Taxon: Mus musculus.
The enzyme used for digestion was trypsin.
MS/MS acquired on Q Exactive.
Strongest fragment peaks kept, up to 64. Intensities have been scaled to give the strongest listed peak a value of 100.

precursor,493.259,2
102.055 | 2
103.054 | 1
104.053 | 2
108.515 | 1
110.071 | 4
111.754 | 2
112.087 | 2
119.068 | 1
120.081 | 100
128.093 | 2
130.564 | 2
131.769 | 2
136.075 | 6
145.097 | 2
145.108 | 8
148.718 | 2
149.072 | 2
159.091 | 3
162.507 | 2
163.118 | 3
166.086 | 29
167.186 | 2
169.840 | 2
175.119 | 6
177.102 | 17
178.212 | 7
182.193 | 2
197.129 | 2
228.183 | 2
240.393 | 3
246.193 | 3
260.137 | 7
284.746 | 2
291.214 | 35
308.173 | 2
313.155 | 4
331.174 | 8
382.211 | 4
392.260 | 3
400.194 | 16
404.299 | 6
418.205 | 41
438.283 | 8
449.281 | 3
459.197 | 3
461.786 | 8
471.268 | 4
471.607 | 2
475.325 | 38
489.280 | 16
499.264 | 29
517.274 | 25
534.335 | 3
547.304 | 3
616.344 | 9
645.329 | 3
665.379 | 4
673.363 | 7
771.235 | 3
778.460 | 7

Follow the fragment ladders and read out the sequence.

Precursor m/z = 493.259, charge = 2+, neutral mass = 984.503 Da.

b-ion ladder, read starting at the N-terminus, from a single proton (1.007):
b1 260.137: +259.130 = D with the terminal +144.10
b2 331.174: +71.037 = A
b3 418.205: +87.031 = S
b4 517.274: +99.069 = V
b5 616.344: +99.070 = V
b6 673.363: +57.019 = G
Remainder from the last b ion to MH+ minus water: 294.14 = possibly F + F

Putting the steps together: (itraq4)-DASVVG[294.14 Da]. This is not a full sequence.

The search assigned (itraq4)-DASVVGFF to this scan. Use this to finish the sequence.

294.14 = FF (calculated 294.137)
Whole peptide: calculated 984.504 Da, measured 984.503.

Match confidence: secure, 99%
Annotation: 166.09 = y1 | 313.16 = y2 | 260.14 = b1 | 331.17 = b2 | 418.21 = b3 | 517.27 = b4 | 616.34 = b5 | 673.36 = b6 | 400.19 = b3-H2O | 499.26 = b4-H2O | 489.28 = a4 | 120.08 = Imm-F | 145.11 = intact tag